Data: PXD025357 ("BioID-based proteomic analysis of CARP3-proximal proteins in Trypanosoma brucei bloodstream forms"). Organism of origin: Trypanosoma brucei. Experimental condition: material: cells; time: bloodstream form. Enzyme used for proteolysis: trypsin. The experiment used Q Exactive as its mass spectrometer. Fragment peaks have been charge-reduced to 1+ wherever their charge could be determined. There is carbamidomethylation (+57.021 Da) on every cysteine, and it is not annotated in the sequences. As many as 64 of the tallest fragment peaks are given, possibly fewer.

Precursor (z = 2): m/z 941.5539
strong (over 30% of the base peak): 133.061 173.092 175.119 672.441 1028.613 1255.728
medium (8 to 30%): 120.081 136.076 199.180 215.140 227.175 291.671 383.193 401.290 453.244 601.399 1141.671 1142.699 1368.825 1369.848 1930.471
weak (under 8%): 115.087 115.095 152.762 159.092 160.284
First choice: LLADTLNIDQIATVLLR
Confidence: 99%
Runners-up: -
Modifications: none | Formula: C84H148N22O26 | Theoretical neutral mass: 1881.0935 Da | Mass error: -0.1 ppm | Intensity explained: 65% | Cleavages seen: 8 of 16 | Protein: ribose-phosphate diphosphokinase (Tb05.26K5.180, Q57ZX2) | Order not fixed by the main ion series: A3-T5, N7-I8, D9-I11, T13-V14
Interpreted peaks: 1028.61 -> y9; 1255.73 -> y11; 173.09 -> AT internal; 175.12 -> y1; 672.44 -> y6; 227.18 -> b2; 199.18 -> a2; 601.40 -> y5; 401.29 -> y3; 1368.83 -> y12; 215.14 -> TL internal